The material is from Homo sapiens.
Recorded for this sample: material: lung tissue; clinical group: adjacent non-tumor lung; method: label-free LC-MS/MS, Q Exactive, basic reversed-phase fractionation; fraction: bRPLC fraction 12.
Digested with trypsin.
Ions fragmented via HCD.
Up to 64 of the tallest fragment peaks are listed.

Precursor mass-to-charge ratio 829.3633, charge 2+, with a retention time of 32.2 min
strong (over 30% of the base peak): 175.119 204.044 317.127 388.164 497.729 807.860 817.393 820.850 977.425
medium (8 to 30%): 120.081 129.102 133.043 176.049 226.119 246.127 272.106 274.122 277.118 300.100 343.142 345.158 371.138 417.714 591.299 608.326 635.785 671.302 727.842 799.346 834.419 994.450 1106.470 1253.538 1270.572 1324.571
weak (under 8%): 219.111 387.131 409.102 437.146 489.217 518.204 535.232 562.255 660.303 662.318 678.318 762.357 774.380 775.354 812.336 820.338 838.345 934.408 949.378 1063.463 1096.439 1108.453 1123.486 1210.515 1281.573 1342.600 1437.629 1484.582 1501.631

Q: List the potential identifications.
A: [Carbamyl]-C[Carbamidomethyl]LAFEC[Carbamidomethyl]PENYRR
Match probability: 0.99
Other candidates: nothing close

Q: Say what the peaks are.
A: b1 (204.044), b2 (317.127), precursor-NH3^2 (820.850), y1 (175.119), b3 (388.164), y7^2 (497.729), y6-NH3 (817.393), y7-NH3 (977.425), a1 (176.049), y9-NH3 (1253.538), y8-NH3 (1106.470), imm C(cam) (133.043), imm F (120.081), y10-NH3 (1324.571), y4 (608.326), y6^2 (417.714), y9^2 (635.785), y10^2 (671.302), y6 (834.419), y4-NH3 (591.299), int FE (277.118), y7 (994.450), y9 (1270.572), y11^2 (727.842), b4 (535.232), int FEC[Carbamidomethyl] (437.146), y8 (1123.486), y7-NH3^2 (489.217), y8^2 (562.255), int AF (219.111), int EC[Carbamidomethyl]P (387.131)

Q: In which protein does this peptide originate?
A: Fibulin-1 (FBLN1, P23142), residues 551 to 562.

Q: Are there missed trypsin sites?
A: 1, located after R11.

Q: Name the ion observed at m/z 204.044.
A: For m/z 204.044, the assignment is b1: the first residue (C), charge 1+.

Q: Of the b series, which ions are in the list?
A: b1, b2, b3 and b4.